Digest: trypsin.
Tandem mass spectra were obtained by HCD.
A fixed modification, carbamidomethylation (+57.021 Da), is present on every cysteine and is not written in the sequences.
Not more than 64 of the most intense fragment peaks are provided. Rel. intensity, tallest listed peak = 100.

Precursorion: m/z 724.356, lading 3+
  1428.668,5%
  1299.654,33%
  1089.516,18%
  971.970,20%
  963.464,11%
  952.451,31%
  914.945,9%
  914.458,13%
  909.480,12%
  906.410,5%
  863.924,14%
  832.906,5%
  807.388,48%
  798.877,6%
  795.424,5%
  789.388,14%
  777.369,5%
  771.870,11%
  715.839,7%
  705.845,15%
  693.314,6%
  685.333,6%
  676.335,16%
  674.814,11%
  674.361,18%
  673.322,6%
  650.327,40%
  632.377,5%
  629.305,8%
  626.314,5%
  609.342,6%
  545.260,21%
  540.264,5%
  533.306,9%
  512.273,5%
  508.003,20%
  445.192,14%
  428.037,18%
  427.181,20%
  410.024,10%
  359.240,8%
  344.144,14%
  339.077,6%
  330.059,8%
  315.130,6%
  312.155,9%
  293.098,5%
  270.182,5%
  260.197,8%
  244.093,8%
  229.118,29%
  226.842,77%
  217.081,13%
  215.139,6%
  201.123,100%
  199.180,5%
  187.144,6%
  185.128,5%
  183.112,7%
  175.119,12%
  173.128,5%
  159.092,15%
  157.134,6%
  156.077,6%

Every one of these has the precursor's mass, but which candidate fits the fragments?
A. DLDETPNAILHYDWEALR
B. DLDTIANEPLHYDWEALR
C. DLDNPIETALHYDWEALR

B

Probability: 99%
Marked peaks:
- 201.123: a2
- 807.388: y13++
- 650.327: y10++
- 1299.654: y10
- 952.451: y7
- 229.118: b2
- 545.260: y8++
- 427.181: b4-H2O
- 971.970: y16++
- 1089.516: y8
- 674.361: y5
- 159.092: imm W
- 705.845: y11-H2O++
- 445.192: b4
- 344.144: b3
- 863.924: y14++
- 789.388: y6
- 217.081: int DT
- 914.458: y15++
- 175.119: y1
- 771.870: y12++
- 963.464: y16-NH3++
- 629.305: b6
- 244.093: int NE
- 359.240: y3
- 315.130: int ANE
- 187.144: int TI-CO
- 798.877: y13-NH3++
- 157.134: int IA-CO
- 215.139: int TI
- 1428.668: y11
- 185.128: int IA
- 540.264: b5-H2O